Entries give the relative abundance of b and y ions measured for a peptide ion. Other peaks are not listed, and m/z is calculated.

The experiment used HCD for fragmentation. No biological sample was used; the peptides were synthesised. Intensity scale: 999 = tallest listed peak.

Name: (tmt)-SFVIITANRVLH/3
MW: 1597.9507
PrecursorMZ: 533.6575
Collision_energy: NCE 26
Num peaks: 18
156.077 999 y1
269.161 130 y2
355.209 60 y6++
368.229 20 y3
405.733 230 y7++
462.275 240 y8++
464.271 70 b2
518.817 60 y9++
563.339 470 b3
616.372 70 b9++
638.373 120 y5
665.906 220 b10++
676.423 539 b4
709.410 170 y6
722.448 909 b11++
789.507 90 b5
810.458 330 y7
923.542 100 y8

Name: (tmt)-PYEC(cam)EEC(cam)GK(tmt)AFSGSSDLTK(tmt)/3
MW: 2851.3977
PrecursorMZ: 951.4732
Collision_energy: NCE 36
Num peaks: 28
327.223 45 b1
376.276 696 y1
477.323 303 y2
490.286 212 b2
590.407 939 y3
619.329 348 b3
705.434 121 y4
792.466 121 y5
799.961 61 y11++
806.381 575 b9++
828.472 151 y12++
841.900 439 b10++
879.498 151 y6
915.434 348 b11++
936.520 363 y7
958.950 166 b12++
973.009 197 y14++
987.461 182 b13++
1023.552 500 y8
1030.977 76 b14++
1117.545 409 y16++
1132.006 999 b16++
1170.620 303 y9
1182.067 227 y17++
1188.548 166 b17++
1239.072 151 b18++
1241.657 333 y10
1263.598 106 y18++

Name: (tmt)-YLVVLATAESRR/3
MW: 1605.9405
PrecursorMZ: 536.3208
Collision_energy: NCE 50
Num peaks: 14
175.119 440 y1
209.630 50 y3++
309.670 10 y5++
360.193 10 y6++
393.234 769 b1
395.712 10 y7++
418.252 30 y3
506.318 999 b2
605.386 699 b3
618.332 20 y5
704.454 200 b4
719.379 20 y6
790.417 10 y7
817.539 20 b5

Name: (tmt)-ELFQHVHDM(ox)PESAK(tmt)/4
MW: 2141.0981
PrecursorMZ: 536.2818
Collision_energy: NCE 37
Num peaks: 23
224.160 10 y2++
359.213 90 b1
374.208 80 b7+++
376.276 420 y1
380.724 50 y5++
412.551 480 b8+++
442.745 220 b5++
447.313 360 y2
461.562 250 b9+++
472.297 240 b2
492.279 110 b6++
534.345 999 y3
560.809 170 b7++
580.284 10 y8++
618.322 789 b8++
619.365 210 b3
663.387 120 y4
691.840 430 b9++
747.424 270 b4
760.440 100 y5
804.888 10 b11++
884.483 150 b5
983.551 170 b6

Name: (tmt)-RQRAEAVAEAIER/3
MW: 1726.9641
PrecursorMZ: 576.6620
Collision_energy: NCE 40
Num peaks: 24
175.119 999 y1
193.639 20 b1++
304.162 50 y2
335.719 80 b3++
371.238 40 b4++
386.271 50 b1
417.246 40 y3
435.759 200 b5++
471.278 70 b6++
488.283 270 y4
514.330 20 b2
520.812 90 b7++
556.330 130 b8++
617.325 120 y5
620.852 719 b9++
656.370 460 b10++
671.857 80 y12++
688.362 280 y6
712.912 100 b11++
777.433 270 b12++
787.431 190 y7
858.468 150 y8
987.511 40 y9
1058.548 70 y10

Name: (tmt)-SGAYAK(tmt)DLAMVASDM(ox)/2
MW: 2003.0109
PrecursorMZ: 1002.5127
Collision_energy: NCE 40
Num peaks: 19
166.053 130 y1
281.080 80 y2
317.202 90 b1
368.112 30 y3
374.224 80 b2
445.261 150 b3
576.327 999 b7++
608.324 150 b4
632.869 460 b8++
668.387 849 b9++
679.361 90 b5
733.908 410 b10++
783.442 120 b11++
818.960 40 b12++
919.990 20 b14++
1036.619 20 b6
1151.646 100 b7
1264.730 30 b8
1335.767 30 b9